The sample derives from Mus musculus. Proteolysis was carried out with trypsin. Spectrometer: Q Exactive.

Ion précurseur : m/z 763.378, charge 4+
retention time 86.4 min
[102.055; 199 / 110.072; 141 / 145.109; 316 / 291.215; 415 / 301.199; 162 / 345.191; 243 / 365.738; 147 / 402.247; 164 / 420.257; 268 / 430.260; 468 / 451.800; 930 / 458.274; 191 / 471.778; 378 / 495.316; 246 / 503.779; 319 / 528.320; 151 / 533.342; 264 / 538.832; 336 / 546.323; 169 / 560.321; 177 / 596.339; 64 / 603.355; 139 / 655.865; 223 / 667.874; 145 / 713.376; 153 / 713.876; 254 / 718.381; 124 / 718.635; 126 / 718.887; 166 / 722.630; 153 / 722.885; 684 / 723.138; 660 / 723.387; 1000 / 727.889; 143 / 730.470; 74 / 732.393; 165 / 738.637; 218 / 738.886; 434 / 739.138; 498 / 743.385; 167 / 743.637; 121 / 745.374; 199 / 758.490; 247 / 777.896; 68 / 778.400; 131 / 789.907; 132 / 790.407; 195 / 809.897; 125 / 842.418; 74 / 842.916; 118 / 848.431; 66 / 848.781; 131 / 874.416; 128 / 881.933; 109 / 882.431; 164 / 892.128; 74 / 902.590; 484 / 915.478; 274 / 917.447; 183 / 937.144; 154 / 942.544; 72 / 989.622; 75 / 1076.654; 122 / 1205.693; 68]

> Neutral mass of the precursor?
(m/z − 1.00728) × 4 = 3049.483 Da.

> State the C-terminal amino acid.
Lysine, symbol K.

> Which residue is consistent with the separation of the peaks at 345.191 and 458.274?
Observed difference: 113.083. Matching residue: leucine or isoleucine (L/I). Residue mass: 113.084.

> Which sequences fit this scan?
[+144.1021]-AEIK[+144.1021]EM[+15.9949]LAS[+79.9663]DDEEESSPK[+144.1021]IEK[+144.1021] (confidence 99%)

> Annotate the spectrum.
102.06: immonium E
145.11: tag ion
291.22: y1
345.19: b2
365.74: b4++
402.25: y2-H2O
420.26: y2
430.26: b5++
451.80: y5++
458.27: b3
495.32: y6++
503.78: b6++
533.34: y3
538.83: y7++
560.32: b7++
603.36: y8++
667.87: y9++
723.39: y10-H2O++
730.47: b4
732.39: y10++
738.89: parent-H3PO4++++
739.14: parent-H3PO4++++ 13C
745.37: b11-H3PO4++
789.91: y11++
790.41: y11++ 13C
809.90: b12-H3PO4++
874.42: b13-H3PO4++
881.93: y13-H3PO4++
882.43: y13-H3PO4++ 13C
902.59: y5
917.45: y14-H3PO4++
942.54: b6-CH4SO
989.62: y6
1076.65: y7
1205.69: y8

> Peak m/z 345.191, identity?
m/z 345.191: b2, the first 2 residues (AE), charge 1+.

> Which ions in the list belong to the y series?
y1, y2, y3, y5, y6, y7, y8, y9, y10 and y11.

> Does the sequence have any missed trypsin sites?
2 (after K4 and K18).